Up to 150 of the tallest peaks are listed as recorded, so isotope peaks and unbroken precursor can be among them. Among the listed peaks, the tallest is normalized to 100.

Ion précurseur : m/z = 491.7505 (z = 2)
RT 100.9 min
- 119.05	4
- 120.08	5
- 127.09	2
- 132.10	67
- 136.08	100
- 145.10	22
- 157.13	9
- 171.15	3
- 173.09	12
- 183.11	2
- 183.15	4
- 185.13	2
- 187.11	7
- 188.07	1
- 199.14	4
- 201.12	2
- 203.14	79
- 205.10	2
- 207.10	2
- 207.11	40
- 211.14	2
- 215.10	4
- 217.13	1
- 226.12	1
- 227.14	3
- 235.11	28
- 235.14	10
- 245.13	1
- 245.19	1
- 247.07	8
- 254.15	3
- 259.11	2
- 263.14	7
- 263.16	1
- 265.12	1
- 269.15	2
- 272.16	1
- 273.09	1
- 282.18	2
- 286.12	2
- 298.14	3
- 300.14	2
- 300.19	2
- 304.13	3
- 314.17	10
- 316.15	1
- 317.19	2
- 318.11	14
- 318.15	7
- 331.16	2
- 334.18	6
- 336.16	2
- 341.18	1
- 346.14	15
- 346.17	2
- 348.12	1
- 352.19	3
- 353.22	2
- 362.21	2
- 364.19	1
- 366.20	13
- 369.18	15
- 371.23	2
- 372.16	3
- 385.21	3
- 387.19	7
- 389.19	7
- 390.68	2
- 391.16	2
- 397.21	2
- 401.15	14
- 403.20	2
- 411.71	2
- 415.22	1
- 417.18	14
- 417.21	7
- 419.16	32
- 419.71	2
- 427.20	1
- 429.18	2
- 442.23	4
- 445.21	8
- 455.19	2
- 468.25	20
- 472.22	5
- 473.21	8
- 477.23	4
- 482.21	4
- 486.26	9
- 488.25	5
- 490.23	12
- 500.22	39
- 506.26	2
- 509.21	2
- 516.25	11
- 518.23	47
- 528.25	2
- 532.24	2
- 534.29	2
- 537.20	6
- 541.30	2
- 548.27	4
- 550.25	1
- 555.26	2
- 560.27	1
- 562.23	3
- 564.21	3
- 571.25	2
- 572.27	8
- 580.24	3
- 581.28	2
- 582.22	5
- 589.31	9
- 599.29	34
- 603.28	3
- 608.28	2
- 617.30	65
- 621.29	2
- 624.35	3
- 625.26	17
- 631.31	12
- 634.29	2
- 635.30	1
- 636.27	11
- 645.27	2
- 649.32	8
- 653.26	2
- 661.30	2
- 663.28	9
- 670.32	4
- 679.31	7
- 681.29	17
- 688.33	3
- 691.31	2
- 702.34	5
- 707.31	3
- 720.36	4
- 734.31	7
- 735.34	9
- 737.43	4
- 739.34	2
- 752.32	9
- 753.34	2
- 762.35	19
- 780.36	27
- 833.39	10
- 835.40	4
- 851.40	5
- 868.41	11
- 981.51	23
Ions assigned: y1 +L (132.10), y2 +A (203.14), y3 +Y (366.20), b2 +TA (173.09), b3 +M (304.13), b4 +D (419.16), b5 +V (518.23), b6 +V (617.30), b7 +Y (780.36), b8 +A (851.40), y2-H2O (185.13), b3-H2O (286.12), b4-H2O (401.15), b5-H2O (500.22), b6-H2O (599.29), b7-H2O (762.35), b8-H2O (833.39), a2 (145.10), a4 (391.16), a5 (490.23), internal-VV-CO (171.15), internal-DV-CO (187.11), internal-VV (199.14), internal-YA-CO (207.11), internal-DV (215.10), internal-YA (235.11), internal-VY-CO (235.14), internal-MD (247.07), internal-VY (263.14), internal-DVV (314.17), internal-AMD (318.11), internal-VYA (334.18), internal-MDV (346.14), internal-VVY (362.21), internal-AMDV (417.18), internal-MDVV (445.21), internal-DVVY (477.23), immonium Y (136.08)
Match: TAMDVVYAL, probability 0.99
Precursor error: +2.4 ppm
Intensity explained: 63%
Cleavages seen: 7 of 8
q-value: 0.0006
Protein: Histone H4 (H4C1, P62805)
Position in protein: 83-91
Species: Homo sapiens

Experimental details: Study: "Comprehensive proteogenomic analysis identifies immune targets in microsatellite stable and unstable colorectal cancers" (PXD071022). The sample was taken from Homo sapiens. Sample details: material: primary tumor tissue (large intestine); clinical group: colorectal adenocarcinoma; extract: HLA class I peptides (W6/32 immunoprecipitation). Digestion protocol: none (no protease). Data acquired on Orbitrap Ascend.